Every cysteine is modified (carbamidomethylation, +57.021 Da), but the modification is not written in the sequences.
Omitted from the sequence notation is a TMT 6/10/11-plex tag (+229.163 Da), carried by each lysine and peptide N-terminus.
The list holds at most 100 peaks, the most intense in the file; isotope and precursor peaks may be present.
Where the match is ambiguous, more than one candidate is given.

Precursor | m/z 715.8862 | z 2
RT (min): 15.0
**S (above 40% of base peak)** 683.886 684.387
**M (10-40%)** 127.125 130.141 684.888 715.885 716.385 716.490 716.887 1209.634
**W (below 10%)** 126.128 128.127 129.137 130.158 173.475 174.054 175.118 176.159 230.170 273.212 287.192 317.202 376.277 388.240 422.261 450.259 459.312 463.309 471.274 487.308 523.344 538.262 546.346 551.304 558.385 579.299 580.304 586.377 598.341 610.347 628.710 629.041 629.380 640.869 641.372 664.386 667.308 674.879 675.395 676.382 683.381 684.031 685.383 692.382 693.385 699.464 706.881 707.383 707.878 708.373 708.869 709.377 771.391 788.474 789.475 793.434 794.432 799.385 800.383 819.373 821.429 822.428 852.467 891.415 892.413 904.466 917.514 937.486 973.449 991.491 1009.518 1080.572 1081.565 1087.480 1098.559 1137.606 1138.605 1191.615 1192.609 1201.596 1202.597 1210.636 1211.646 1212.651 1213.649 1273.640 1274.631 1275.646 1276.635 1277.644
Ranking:
#1 GYELEM[Oxidation]SK (prob. 90%)
Molecular formula: C57[13C]8H105N11[15N]2O20S | Theoretical neutral mass: 1429.7529 Da | Mass error: +3.5 ppm | Bond coverage: 7 of 7 | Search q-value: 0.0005 | Source protein: Golgi apparatus protein 1 (CHLRE_12g512000v5, A0A2K3D2H8) | Protein's organism: Chlamydomonas reinhardtii | Neutral mass: 1429.758 Da | Residues the ladder does not order: none
Ions assigned: {"376.277": "y1", "463.309": "y2", "610.347": "y3", "852.467": "y5", "287.192": "b1", "450.259": "b2", "579.299": "b3", "692.382": "b4", "821.429": "b5", "546.346": "y3-CH4SO", "788.474": "y5-CH4SO", "917.514": "y6-CH4SO", "904.466": "b6-CH4SO", "991.491": "b7-CH4SO", "422.261": "a2", "551.304": "a3", "664.386": "a4", "793.434": "a5", "683.886": "precursor-CH4SO++", "706.881": "precursor-H2O++", "715.885": "precursor++", "230.170": "cleaved tag", "126.128": "reporter", "127.125": "reporter", "128.127": "reporter", "129.137": "reporter", "130.141": "reporter", "580.304": "b3 13C", "684.387": "precursor-CH4SO++ 13C", "684.888": "precursor-CH4SO++ 13C2", "693.385": "b4 13C", "707.383": "precursor-H2O++ 13C", "707.878": "precursor-H2O++ 13C2", "716.385": "precursor++ 13C", "716.887": "precursor++ 13C2", "789.475": "y5-CH4SO 13C", "794.432": "a5 13C", "822.428": "b5 13C"}

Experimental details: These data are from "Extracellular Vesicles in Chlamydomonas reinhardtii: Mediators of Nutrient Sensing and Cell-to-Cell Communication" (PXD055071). Source organism: Chlamydomonas reinhardtii. Conditions of this sample: material: extracellular vesicles from culture medium. Digest: trypsin. Setup: Orbitrap Fusion, HCD.